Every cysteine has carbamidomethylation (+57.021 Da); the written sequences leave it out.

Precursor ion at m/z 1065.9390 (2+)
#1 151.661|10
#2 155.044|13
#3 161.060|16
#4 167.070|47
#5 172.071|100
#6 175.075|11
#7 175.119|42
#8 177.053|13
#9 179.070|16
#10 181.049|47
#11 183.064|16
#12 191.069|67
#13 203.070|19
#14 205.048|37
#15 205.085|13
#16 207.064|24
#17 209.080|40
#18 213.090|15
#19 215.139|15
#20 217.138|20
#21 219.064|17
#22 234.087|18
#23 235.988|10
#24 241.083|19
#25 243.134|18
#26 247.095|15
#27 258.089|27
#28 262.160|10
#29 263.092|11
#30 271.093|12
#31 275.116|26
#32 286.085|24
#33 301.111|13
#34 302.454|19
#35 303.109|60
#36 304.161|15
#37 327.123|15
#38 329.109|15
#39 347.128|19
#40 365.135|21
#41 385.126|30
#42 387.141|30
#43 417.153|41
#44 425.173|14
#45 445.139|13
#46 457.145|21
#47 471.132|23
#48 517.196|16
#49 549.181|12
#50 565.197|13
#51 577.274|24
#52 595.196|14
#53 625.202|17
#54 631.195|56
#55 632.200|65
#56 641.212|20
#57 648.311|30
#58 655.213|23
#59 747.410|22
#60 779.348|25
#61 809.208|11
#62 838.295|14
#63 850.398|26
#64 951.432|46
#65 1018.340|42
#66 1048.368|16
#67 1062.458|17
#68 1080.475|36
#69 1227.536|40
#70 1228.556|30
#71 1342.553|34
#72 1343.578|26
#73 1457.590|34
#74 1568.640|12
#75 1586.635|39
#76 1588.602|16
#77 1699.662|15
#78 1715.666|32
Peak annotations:
155.044	b2-NH3
172.071	b2
175.119	y1
275.116	a3
286.085	b3-NH3
303.109	b3
304.161	y2
577.274	y4
648.311	y5
779.348	y6
850.398	y7
951.432	y8
1062.458	y9-H2O
1080.475	y9
1227.536	y10
1342.553	y11
1457.590	y12
1568.640	y13-H2O
1586.635	y13
1715.666	y14
Shortlist:
* GNMLEEDDFETAMACLER, 99%
Mods: only the fixed ones; Chemical formula: C86H135N23O34S3; Calculated mass: 2129.8704 Da; Error: -3.3 ppm; Intensity explained: 35%; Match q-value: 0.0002; Protein match: AP-3 complex subunit delta (APL5, Q08951); Residues: 301-318; Species: Saccharomyces cerevisiae; Measured neutral mass: 2129.863 Da; Order not fixed by the main ion series: G1-N2, C15-L16

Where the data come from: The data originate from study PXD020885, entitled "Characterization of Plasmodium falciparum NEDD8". Sample: Saccharomyces cerevisiae. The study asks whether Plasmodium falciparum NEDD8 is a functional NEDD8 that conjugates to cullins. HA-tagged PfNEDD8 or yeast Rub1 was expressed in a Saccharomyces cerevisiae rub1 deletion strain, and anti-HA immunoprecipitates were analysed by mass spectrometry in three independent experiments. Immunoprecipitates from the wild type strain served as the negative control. Conditions of this sample: strain: BY4741; material: anti-HA immunoprecipitate of cell lysate; genotype: rub1 deletion expressing HA-tagged P. falciparum NEDD8; treatment: anti-HA immunoprecipitation; medium: YPD; extract: in-gel tryptic digest. Peptides were produced with trypsin as the protease. Instrument: Q Exactive HF, HCD.